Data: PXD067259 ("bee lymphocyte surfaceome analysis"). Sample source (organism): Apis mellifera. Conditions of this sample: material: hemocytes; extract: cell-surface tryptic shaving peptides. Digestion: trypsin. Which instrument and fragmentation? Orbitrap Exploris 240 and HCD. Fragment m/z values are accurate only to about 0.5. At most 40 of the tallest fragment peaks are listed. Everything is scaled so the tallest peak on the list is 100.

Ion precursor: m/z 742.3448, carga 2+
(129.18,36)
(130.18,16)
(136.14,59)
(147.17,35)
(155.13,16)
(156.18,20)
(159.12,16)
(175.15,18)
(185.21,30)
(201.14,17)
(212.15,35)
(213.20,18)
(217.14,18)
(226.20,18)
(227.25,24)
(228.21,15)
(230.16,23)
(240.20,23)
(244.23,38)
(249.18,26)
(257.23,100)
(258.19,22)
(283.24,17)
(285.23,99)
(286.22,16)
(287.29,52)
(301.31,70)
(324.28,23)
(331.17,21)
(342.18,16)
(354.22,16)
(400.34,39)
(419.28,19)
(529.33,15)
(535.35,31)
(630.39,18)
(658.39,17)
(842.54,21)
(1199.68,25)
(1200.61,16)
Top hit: HFSGYFDTEVGPK
P(correct): 0.99
Modified residues: none
Explained intensity: 54%
Fragment matches: 147.17 [y1+ +K], 244.23 [y2+ +P], 301.31 [y3+ +G], 400.34 [y4+ +V], 529.33 [y5+ +E], 630.39 [y6+ +T], 1199.68 [y11+], 285.23 [b2+ +HF], 129.18 [y1-H2O+], 226.20 [y2-H2O+], 227.25 [y2-NH3+], 283.24 [y3-H2O+], 354.22 [b3-H2O+], 257.23 [a2+], 136.14 [imm. Y], 1200.61 [y11+ M+1]